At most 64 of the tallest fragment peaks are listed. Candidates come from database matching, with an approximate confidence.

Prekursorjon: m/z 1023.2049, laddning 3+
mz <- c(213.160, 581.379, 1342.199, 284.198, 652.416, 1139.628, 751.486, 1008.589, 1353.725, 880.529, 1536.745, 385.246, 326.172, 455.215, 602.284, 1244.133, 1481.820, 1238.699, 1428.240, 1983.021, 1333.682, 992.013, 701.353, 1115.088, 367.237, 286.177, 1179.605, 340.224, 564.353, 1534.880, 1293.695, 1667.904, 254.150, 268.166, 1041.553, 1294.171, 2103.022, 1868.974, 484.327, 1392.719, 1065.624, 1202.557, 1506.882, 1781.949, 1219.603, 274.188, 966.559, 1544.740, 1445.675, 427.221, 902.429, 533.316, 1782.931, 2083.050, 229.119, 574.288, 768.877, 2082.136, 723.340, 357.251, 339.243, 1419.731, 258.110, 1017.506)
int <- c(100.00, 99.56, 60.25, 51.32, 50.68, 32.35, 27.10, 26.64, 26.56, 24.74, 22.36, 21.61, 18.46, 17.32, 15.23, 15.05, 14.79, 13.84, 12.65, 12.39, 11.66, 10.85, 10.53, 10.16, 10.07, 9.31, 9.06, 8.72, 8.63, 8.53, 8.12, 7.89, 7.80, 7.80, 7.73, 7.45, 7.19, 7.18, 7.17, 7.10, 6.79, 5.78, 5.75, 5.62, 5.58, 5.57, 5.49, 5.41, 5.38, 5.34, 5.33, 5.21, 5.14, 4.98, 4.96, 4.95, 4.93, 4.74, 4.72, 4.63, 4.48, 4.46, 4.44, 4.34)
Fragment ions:
  213.160 b2
  229.119 int VE
  258.110 int QE
  268.166 int VAP
  274.188 y2
  284.198 b3
  286.177 int LAT
  326.172 int PVE
  357.251 a4
  367.237 b4-H2O
  385.246 b4
  427.221 int TPVE
  455.215 int PVEE
  484.327 y4
  564.353 y5-NH3
  581.379 y5
  602.284 int PVEEF
  652.416 y6
  701.353 int PVEEFV
  751.486 y7
  880.529 y8
  992.013 y17²⁺
  1008.589 y9
  1041.553 y18²⁺
  1115.088 y19²⁺
  1139.628 y10
  1179.605 y20²⁺
  1238.699 y11
  1244.133 b22²⁺
  1333.682 y23-NH3²⁺
  1342.199 y23²⁺
  1353.725 y12
  1392.719 y24²⁺
  1419.731 y25-NH3²⁺
  1428.240 y25²⁺
  1481.820 y13
  1667.904 y14
  1781.949 y15
  1868.974 y16
  1983.021 y17
First choice: VLATPVEEFVNSNWKDVMQEVAPPIVR (high)
Mods: none | Formula: C139H219N35O41S | Calculated monoisotopic mass: 3066.5848 Da | Intensity explained: 83% | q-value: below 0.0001 | From protein: Juvenile hormone binding protein (an0128, Q402D8) | Position in protein: 186-212 | Species: Bombyx mori | Precursor neutral mass: 3066.593 Da

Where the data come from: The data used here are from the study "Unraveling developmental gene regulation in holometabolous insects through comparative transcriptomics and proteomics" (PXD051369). Sampled organism(s): Bombyx mori. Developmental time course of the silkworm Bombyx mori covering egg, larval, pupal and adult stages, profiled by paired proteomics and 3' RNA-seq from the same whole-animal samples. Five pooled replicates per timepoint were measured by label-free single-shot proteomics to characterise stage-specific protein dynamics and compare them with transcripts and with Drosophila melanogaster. Experimental condition: material: whole animal; time: pupa, day 3 post-pupation; stage: pupa. Digested with trypsin. Fragmentation was carried out by HCD, with Orbitrap Exploris 480 as the instrument.